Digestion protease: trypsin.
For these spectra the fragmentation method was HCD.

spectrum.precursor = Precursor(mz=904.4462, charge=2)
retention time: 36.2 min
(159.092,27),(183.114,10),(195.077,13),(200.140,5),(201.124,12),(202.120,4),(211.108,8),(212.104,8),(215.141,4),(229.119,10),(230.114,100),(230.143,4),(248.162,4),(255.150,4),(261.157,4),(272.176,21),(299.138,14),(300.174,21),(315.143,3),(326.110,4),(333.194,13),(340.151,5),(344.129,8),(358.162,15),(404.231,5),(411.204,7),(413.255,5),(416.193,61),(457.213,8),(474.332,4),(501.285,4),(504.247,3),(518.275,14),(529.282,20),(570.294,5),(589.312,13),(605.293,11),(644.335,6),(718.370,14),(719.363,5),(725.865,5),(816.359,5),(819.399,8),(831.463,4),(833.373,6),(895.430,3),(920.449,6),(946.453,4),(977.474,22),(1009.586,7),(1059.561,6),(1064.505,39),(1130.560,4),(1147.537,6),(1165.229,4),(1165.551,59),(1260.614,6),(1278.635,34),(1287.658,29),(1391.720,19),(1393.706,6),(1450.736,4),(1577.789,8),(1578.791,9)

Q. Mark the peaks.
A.
y_2 +NK 261.16
y_4 +NE 504.25
y_5 +T 605.29
y_6 +I 718.37
y_7 +I 831.46
y_9 +DL 1059.56
y_11 +PM 1287.66
y_11++ 644.34
y_12 +Y 1450.74
y_12++ 725.87
b_2 +EV 229.12
b_3 +E 358.16
b_2-H2O 211.11
b_3-H2O 340.15
a_2 201.12
prec-H2O++ 895.43

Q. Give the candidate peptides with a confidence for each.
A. EVEYPMDLIITNENK
Confidence: almost certain, 99%

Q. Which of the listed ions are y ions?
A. y2, y4, y5, y6, y7, y9, y11 and y12.

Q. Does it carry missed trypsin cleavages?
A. Zero.

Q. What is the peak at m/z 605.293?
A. It is y_5 at m/z 605.293: the last 5 residues (TNENK), charge 1+.